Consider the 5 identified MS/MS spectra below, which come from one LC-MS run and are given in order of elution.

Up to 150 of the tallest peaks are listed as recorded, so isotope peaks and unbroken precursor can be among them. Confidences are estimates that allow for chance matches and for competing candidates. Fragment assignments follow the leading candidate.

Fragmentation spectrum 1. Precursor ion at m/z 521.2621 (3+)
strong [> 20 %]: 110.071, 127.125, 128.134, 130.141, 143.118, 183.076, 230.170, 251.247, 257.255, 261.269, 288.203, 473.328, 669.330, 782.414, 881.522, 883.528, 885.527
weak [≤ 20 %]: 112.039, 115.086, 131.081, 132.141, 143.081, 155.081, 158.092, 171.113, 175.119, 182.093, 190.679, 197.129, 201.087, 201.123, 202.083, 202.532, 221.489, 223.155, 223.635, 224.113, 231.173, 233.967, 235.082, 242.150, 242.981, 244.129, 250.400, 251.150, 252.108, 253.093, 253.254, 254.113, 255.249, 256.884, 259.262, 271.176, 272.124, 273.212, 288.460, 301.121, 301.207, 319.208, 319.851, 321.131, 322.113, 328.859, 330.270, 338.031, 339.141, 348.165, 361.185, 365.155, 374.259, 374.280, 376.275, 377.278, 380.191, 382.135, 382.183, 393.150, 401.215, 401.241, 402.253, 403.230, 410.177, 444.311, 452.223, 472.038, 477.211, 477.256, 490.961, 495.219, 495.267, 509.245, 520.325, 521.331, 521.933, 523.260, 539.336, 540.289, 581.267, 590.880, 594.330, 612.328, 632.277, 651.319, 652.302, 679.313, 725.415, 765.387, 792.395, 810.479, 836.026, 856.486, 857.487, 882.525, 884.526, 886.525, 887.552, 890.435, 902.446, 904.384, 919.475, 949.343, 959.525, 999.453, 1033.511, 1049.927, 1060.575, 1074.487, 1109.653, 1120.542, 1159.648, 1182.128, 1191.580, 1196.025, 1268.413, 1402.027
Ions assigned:
175.119	y1 +R
288.203	y2 +I
403.230	y3 +D
540.289	y4 +H
669.330	y5 +E
782.414	y6 +L
919.475	y7 +H
1033.511	y8 +N
1120.542	y9 +S
1191.580	y10 +A
201.087	b2 +(+42.01)-SA
272.124	b3 +A
158.092	y1-NH3
271.176	y2-NH3
523.260	y4-NH3
651.319	y5-H2O
652.302	y5-NH3
765.387	y6-NH3
902.446	y7-NH3
183.076	b2-H2O
254.113	b3-H2O
244.129	a3
242.150	internal AAV
321.131	internal SNH-H2O
339.141	internal SNH
380.191	internal HLE
382.135	internal EHD
410.177	internal ASNH
452.223	internal SNHL
495.219	internal LEHD
110.071	Imm-H
127.125	reporter
128.134	reporter
130.141	reporter
Peptide: (+42.01)-SAAVASNHLEHDIR
How sure: 99%
Intensity explained: 47%; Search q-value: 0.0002; Protein's organism: Mytilus galloprovincialis; Residues whose order the peaks leave open: S1-A2

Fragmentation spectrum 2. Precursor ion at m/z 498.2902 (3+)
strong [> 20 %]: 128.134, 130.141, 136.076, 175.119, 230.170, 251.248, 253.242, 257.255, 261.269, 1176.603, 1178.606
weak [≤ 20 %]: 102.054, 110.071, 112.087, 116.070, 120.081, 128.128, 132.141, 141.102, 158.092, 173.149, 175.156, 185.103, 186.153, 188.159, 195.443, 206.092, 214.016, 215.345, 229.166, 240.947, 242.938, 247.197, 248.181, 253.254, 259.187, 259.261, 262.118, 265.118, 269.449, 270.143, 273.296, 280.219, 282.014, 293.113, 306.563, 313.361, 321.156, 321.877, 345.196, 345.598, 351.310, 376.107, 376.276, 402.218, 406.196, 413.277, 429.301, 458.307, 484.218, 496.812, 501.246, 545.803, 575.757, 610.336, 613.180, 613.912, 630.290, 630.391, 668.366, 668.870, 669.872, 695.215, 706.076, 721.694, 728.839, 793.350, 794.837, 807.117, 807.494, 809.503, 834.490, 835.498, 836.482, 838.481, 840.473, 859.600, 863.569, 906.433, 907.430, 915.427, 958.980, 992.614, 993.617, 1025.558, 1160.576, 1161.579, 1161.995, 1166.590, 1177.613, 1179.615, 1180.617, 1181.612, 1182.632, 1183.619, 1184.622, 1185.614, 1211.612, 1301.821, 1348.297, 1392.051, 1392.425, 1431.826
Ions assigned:
175.119	y1 +R
501.246	y3 +YY
630.290	y4 +E
793.350	y5 +Y
906.433	y6 +L
863.569	b3 +(+229.16)-K(+229.16)LY
992.614	b4 +E
158.092	y1-NH3
321.156	y2-NH3
484.218	y3-NH3
102.054	Imm-E
112.087	Imm-R-NH3
136.076	Imm-Y
230.170	whole tag
128.128	reporter
128.134	reporter
130.141	reporter
907.430	y6 13C
993.617	b4 13C
Peptide: (+229.16)-K(+229.16)LYEYYR
How sure: 98%
Intensity explained: 31%; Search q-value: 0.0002; Residues whose order the peaks leave open: none

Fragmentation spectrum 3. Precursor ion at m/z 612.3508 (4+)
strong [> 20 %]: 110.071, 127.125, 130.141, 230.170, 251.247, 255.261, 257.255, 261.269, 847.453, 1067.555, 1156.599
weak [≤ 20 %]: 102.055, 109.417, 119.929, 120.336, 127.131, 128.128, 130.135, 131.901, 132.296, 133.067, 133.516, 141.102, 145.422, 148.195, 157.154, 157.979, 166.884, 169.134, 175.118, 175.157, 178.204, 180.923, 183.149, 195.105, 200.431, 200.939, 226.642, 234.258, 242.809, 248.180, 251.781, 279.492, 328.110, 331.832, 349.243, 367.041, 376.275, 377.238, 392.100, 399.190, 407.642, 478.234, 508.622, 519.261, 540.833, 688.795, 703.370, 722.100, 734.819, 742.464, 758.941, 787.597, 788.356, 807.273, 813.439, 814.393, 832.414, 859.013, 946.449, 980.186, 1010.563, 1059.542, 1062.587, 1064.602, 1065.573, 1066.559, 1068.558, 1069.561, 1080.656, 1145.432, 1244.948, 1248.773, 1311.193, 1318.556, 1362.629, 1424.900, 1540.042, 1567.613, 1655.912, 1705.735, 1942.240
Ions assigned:
175.118	y1 +R
703.370	y7
832.414	y8 +E
946.449	y9 +N
1059.542	y10 +L
1156.599	y11 +P
1080.656	b5
540.833	b5²⁺
814.393	y8-H2O
742.464	b9-NH3²⁺
102.055	Imm-E
110.071	Imm-H
230.170	whole tag
127.125	reporter
127.131	reporter
128.128	reporter
130.135	reporter
130.141	reporter
Peptide: (+229.16)-EK(+229.16)LNHPLPLNEGEALASR
How sure: 90%
Intensity explained: 29%; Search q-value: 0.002; Protein's organism: Mytilus galloprovincialis; Residues whose order the peaks leave open: E1-H5, P6-L7, G12-S17

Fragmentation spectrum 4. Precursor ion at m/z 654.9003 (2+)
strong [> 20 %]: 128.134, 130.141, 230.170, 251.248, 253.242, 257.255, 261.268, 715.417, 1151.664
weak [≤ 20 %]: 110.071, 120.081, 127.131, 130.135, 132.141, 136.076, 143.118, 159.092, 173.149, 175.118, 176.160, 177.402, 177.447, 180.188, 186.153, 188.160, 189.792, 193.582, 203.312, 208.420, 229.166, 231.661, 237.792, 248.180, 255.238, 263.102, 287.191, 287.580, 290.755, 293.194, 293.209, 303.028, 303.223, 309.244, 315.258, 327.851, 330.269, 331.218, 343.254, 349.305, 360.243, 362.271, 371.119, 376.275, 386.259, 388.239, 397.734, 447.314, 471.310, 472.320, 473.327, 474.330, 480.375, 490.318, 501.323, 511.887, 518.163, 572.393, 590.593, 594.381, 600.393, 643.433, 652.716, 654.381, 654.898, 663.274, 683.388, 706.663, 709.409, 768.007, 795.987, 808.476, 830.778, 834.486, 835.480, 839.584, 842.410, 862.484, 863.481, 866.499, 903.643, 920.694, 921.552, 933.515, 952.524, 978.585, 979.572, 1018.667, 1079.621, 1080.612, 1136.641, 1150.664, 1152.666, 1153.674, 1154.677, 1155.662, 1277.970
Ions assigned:
376.275	y1 +K(+229.16)
447.314	y2 +A
594.381	y3 +F
709.409	y4 +D
808.476	y5 +V
921.552	y6 +L
978.585	y7 +G
331.218	b1 +(+229.16)-T
388.239	b2 +G
501.323	b3 +L
600.393	b4 +V
715.417	b5 +D
862.484	b6 +F
933.515	b7 +A
303.223	a1
360.243	a2
473.327	a3
572.393	a4
654.898	p²⁺
120.081	Imm-F
230.170	whole tag
127.131	reporter
128.134	reporter
130.135	reporter
130.141	reporter
474.330	a3 13C
863.481	b6 13C
Peptide: (+229.16)-TGLVDFAK(+229.16)
How sure: 99%
Intensity explained: 38%; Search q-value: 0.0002; Protein's organism: Mytilus galloprovincialis; Residues whose order the peaks leave open: none

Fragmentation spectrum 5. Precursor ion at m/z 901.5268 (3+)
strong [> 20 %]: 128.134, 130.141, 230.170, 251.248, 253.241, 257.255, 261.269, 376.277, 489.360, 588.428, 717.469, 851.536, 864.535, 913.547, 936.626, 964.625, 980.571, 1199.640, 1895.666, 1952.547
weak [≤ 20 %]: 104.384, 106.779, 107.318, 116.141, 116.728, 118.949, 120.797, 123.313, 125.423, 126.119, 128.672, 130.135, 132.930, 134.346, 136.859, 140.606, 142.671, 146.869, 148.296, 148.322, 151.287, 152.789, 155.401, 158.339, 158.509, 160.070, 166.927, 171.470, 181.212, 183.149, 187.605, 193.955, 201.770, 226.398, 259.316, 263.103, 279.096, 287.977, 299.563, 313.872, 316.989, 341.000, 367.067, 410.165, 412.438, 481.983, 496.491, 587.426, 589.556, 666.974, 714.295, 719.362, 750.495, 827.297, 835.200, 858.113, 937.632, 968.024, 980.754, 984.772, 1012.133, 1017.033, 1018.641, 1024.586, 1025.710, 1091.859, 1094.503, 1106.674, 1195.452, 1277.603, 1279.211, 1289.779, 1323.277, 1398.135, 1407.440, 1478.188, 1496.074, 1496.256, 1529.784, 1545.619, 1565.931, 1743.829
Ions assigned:
376.277	y1 +K(+229.16)
489.360	y2 +L
588.428	y3 +V
717.469	y4 +E
864.535	y5 +F
1199.640	y8 +GYD
587.426	b1 +(+229.16)-K(+229.16)
750.495	b2 +Y
851.536	b3 +T
964.625	b4 +I
1289.779	b7 +PID
968.024	y15-H2O²⁺
936.626	a4
230.170	whole tag
126.119	reporter
128.134	reporter
130.135	reporter
130.141	reporter
937.632	a4 13C
Peptide: (+229.16)-K(+229.16)YTIPIDTLGYDFEVLK(+229.16)
How sure: 99%
Intensity explained: 36%; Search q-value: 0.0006; Protein's organism: Mytilus galloprovincialis; Residues whose order the peaks leave open: P5-D7, T8-L9, G10-D12

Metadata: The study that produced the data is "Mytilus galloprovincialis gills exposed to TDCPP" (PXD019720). The sample was sourced from Mytilus galloprovincialis. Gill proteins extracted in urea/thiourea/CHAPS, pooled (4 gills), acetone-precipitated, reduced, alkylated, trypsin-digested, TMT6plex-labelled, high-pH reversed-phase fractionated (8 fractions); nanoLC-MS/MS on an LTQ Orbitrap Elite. The sample: run type: fraction series; material: gills; mixed conditions: control, solvent control (acetone) and TDCPP 10 µg/L at 7 and 28 days; extract: high pH reversed-phase peptide fraction; fraction: fraction 6. Digestion of the proteins employed trypsin. Mass spectrometer: LTQ Orbitrap Elite.